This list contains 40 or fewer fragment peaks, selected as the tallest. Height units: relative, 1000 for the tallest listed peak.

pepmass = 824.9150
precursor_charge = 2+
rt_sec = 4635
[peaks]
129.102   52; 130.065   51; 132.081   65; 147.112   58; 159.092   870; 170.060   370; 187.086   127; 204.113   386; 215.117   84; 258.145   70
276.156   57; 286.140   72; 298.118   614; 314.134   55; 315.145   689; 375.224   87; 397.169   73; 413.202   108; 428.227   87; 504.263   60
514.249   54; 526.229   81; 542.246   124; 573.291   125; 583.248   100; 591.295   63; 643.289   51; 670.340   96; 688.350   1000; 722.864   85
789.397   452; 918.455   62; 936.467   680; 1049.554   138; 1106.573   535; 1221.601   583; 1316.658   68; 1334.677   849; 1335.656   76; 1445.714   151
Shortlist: {"WQLDGLFTPSEVEK": "99%"}
Modified residues: none
Calculated monoisotopic mass: 1647.8144 Da
Protein: Haloacid dehalogenase (SMACR_03106, A0A8S8ZY02)
Residues whose order the peaks leave open: W1-Q2
Labelled peaks: y6+ = 688.350, immonium W = 159.092, y12+ = 1334.677, b2+ = 315.145, y8+ = 936.467, b2-NH3+ = 298.118, y11+ = 1221.601, y10+ = 1106.573, y7+ = 789.397, y13-NH3+ = 1445.714, y9+ = 1049.554, y5-H2O+ = 573.291, internal PSEVE = 542.246, internal PSEV = 413.202, b5-NH3+ = 583.248, y6-H2O+ = 670.340, y3+ = 375.224, b3+ = 428.227, y13-H2O++ = 722.864, b4-NH3+ = 526.229, internal LDG = 286.140, y2-H2O+ = 258.145, y12-H2O+ = 1316.658, y5+ = 591.295, y8-H2O+ = 918.455, y4+ = 504.263, y1+ = 147.112, y2+ = 276.156, internal PSE = 314.134, y1-H2O+ = 129.102

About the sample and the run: Taxon: Sordaria macrospora. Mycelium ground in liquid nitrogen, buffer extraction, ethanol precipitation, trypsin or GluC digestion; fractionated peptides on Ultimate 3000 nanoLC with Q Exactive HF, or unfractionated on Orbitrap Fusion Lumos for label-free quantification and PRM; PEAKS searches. Experimental condition: strain: R19027 (wild type); genotype: wild type; genome: PRJNA391581; material: mycelium; time: 7 days; medium: BMM liquid medium; method: trypsin digestion, pH 8. Enzymatic digestion was performed using trypsin.